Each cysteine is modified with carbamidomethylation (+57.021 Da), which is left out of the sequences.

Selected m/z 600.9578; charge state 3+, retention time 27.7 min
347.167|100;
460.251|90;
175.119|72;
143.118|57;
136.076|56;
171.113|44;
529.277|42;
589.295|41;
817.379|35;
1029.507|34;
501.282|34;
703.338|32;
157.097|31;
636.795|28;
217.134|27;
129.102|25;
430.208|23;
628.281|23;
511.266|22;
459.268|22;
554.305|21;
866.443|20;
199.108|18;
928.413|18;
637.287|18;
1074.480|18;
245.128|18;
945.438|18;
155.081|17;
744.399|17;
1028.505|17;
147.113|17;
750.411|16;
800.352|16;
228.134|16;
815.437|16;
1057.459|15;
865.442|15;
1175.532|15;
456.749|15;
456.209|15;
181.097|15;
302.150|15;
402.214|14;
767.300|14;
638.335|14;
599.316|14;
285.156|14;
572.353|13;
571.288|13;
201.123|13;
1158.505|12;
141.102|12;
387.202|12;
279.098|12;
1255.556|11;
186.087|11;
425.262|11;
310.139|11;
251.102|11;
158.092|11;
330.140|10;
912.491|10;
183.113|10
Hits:
1. VGAGPFPTEQNNEIGDR - confident, 99%
Theoretical neutral mass: 1799.8438 Da
Precursor error: +4.3 ppm
Cleavages seen: 13 of 16
Precursor neutral mass: 1799.852 Da
Explained peaks: y1 175.119, y3 347.167, y4 460.251, y5 589.295, y6 703.338, y7 817.379, y8 945.438, y9 1074.480, y10 1175.532, y11 2+ 636.795, b2 157.097, b3 228.134, b4 285.156, b6 529.277, y1-NH3 158.092, y3-NH3 330.140, y5-H2O 571.288, y7-NH3 800.352, y8-NH3 928.413, y9-NH3 1057.459, y10-NH3 1158.505, y11-NH3 1255.556, y11-NH3 2+ 628.281, b6-H2O 511.266, a2 129.102, a6 501.282, internal IG-CO 143.118, internal GP 155.081, internal IG 171.113, internal PT-H2O 181.097, internal GAG 186.087, internal PT 199.108, internal PF-CO 217.134, internal PF 245.128, internal GPF 302.150, internal PTEQ 456.209

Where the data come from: Sample details: organism: SEM1b microbial consortium (Ruminiclostridium thermocellum, Coprothermobacter proteolyticus, Methanothermobacter thermautotrophicus and others); material: cells from culture; medium: spruce cellulose medium; time: 23 h. Digest: trypsin. The instrument was Q Exactive, and the fragmentation method was HCD.